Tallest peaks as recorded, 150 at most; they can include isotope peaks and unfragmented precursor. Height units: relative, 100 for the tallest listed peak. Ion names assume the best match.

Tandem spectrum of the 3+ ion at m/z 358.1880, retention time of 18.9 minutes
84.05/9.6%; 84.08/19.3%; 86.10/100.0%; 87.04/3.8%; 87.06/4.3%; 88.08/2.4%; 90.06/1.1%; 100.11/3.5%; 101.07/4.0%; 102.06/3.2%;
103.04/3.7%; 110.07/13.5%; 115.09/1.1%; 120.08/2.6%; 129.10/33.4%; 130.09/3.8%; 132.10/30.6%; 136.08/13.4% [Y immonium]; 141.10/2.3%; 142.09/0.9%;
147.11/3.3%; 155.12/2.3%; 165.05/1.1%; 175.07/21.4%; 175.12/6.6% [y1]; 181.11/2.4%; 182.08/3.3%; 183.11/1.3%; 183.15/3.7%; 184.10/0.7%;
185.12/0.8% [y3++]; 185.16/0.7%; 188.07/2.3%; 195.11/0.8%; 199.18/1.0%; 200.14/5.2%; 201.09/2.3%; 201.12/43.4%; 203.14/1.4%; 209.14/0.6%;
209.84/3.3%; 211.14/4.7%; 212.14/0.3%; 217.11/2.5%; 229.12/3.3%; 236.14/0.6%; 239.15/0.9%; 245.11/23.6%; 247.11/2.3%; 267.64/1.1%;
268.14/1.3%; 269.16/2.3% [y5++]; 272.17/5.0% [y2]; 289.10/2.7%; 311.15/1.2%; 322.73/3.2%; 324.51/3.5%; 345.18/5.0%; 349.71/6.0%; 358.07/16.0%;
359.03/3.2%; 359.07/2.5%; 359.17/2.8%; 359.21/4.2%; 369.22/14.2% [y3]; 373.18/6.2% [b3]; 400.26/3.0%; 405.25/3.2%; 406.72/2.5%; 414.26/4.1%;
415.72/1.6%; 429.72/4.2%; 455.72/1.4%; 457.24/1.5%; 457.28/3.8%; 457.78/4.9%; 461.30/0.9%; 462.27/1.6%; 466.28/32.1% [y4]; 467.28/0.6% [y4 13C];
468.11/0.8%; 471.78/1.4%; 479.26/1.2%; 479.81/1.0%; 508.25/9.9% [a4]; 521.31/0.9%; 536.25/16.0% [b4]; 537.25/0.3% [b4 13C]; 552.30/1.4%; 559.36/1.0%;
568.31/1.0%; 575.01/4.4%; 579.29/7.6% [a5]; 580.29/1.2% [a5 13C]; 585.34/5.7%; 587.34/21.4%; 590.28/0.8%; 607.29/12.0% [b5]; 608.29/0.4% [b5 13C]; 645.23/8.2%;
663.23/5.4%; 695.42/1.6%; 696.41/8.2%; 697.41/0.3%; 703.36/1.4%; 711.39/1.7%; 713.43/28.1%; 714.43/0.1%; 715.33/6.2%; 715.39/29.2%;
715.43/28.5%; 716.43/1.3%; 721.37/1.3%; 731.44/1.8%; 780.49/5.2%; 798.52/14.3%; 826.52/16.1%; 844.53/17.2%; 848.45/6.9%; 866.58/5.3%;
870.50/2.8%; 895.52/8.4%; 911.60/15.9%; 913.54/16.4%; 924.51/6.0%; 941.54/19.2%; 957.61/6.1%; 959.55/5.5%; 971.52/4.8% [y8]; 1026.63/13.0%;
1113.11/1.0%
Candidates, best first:
* TRDYAPPPR	probable, 90%
Modified residues: none | Intensity explained: 14% | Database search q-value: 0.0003 | Order taken from the database: R2-D3

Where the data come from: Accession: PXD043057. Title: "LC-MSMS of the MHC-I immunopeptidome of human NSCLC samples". Organism: Homo sapiens. Frozen tumor tissue homogenized in CHAPS lysis buffer; MHC I complexes immunoprecipitated with W6/32 antibody beads, acid-eluted, peptides desalted on C18 stage tips; label-free nanoLC-MS/MS (C18, positive mode) on Q Exactive HF or Orbitrap Exploris 480. Keep in mind that nobody digested this sample with a protease before measuring it.